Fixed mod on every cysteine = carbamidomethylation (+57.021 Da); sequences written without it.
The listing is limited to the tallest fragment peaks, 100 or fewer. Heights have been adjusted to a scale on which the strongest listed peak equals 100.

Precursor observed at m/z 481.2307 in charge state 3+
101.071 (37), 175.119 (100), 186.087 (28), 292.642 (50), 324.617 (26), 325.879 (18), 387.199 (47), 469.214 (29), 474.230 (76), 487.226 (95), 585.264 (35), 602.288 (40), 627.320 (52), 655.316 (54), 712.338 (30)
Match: GRGESPAGQQSPDR
Conf.: almost certain
Competing matches: none in contention
Molecular formula: C56H92N22O23 | Calculated mass: 1440.6706 Da | Precursor error: -0.2 ppm | Bonds covered: 8 of 13 | Precursor neutral mass: 1440.670 Da | Residues whose order the peaks leave open: G1-S5, P12-D13
Annotation: y1 (175.119), y3 (387.199), y4 (474.230), y5 (602.288), b5 (487.226), b6 2+ (292.642), b7 (655.316), b8 (712.338), y5-NH3 (585.264), b5-H2O (469.214), a7 (627.320), int(GQ) (186.087), Imm-Q (101.071)

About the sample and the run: The sample under study is from Rattus norvegicus. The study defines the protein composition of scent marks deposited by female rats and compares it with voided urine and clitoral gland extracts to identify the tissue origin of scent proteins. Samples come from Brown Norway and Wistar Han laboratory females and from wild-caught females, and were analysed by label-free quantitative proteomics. The sample: method: nanoLC-MS/MS, data-dependent acquisition, label-free. Proteolysis was carried out with trypsin.